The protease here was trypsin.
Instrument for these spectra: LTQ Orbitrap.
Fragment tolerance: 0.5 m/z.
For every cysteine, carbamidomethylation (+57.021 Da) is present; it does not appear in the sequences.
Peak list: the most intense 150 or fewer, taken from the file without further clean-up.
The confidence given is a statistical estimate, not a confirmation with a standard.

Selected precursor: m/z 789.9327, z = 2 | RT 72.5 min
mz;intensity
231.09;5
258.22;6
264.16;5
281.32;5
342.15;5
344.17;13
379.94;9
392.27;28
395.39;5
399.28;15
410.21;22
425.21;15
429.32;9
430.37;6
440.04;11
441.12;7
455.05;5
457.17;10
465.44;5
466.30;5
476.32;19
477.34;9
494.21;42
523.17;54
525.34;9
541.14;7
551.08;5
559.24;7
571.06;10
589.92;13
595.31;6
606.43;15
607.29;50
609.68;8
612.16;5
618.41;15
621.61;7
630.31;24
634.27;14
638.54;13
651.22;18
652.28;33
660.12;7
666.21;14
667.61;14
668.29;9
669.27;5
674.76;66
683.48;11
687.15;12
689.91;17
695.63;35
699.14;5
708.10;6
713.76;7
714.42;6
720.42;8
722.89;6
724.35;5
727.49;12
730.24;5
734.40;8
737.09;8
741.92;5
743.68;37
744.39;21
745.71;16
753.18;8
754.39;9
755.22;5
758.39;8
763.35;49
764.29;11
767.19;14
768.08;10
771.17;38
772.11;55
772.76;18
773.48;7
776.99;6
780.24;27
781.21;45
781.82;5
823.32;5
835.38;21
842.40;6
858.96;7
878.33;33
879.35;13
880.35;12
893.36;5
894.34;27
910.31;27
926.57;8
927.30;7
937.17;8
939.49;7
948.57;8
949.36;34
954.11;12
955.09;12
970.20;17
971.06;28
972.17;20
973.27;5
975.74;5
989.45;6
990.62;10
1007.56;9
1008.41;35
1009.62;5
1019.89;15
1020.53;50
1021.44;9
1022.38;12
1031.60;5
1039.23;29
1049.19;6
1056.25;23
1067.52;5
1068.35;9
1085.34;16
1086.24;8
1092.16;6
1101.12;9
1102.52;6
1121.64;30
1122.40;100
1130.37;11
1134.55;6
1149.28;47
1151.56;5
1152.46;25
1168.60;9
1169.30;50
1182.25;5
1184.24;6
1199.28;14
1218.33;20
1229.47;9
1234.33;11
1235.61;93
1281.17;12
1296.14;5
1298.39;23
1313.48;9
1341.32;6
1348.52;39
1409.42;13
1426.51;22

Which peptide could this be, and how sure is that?
1) MVILNNLEELEQK[Label:13C(6)] | 0.99

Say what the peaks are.
231.09 is b2 | 344.17 is b3 | 410.21 is y3 | 457.17 is b4 | 523.17 is y4 | 571.06 is b5 | 618.41 is y10++ | 634.27 is y5-H2O | 652.28 is y5 | 668.29 is b6-NH3 | 674.76 is y11++ | 724.35 is y12++ | 780.24 is b7-H2O | 894.34 is y7 | 910.31 is b8-NH3 | 927.30 is b8 | 1008.41 is y8 | 1056.25 is b9 | 1122.40 is y9 | 1151.56 is b10-H2O | 1152.46 is b10-NH3 | 1169.30 is b10 | 1235.61 is y10 | 1298.39 is b11 | 1348.52 is y11 | 1426.51 is b12

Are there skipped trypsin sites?
Zero missed sites.